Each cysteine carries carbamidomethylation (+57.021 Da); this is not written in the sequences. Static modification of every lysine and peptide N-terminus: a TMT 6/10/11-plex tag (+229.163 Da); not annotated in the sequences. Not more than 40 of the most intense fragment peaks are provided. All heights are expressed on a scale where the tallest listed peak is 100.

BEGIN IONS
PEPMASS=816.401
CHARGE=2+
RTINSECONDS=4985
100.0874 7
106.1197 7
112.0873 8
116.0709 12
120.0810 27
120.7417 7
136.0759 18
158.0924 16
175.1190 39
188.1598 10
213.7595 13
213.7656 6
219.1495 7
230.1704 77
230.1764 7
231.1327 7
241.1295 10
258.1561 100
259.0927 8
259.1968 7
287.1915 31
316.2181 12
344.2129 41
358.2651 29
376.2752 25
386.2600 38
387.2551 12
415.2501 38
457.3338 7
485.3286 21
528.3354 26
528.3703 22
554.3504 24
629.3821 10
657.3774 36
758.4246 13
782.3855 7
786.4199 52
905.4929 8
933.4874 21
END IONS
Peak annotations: 112.0873 (imm(R-NH3)), 120.0810 (imm(F)), 136.0759 (imm(Y)), 158.0924 (y1-NH3), 175.1190 (y1), 230.1704 (intact tag), 258.1561 (y2-CH4SO), 316.2181 (a1), 344.2129 (b1), 387.2551 (a2), 415.2501 (b2), 528.3354 (b3), 629.3821 (a4), 657.3774 (b4), 758.4246 (a5), 782.3855 (y6-CH4SO), 786.4199 (b5), 905.4929 (a6), 933.4874 (b6)
Best candidate: NALEEFVYDM[+15.9949]R (confidence 98%)
Chemical formula: C69[13C]4H111N16[15N]O23S
Matched intensity: 65%
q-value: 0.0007
Protein match: Hsc70Cb, isoform G (Hsp110, M9MSL3)
Location: 615-625
Protein's organism: Drosophila melanogaster
Residues the ladder does not order: V7-M10

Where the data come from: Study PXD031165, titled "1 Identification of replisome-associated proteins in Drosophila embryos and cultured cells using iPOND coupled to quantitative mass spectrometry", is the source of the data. Taxonomy: Drosophila melanogaster. The sample: material: whole embryos; time: 3-5 h after egg laying (post-MZT); extract: iPOND streptavidin pull-down of EdU-labelled nascent chromatin; multiplexed conditions: EdU pulse and thymidine chase replicates. Proteolytic enzyme: trypsin. The fragmentation method was HCD.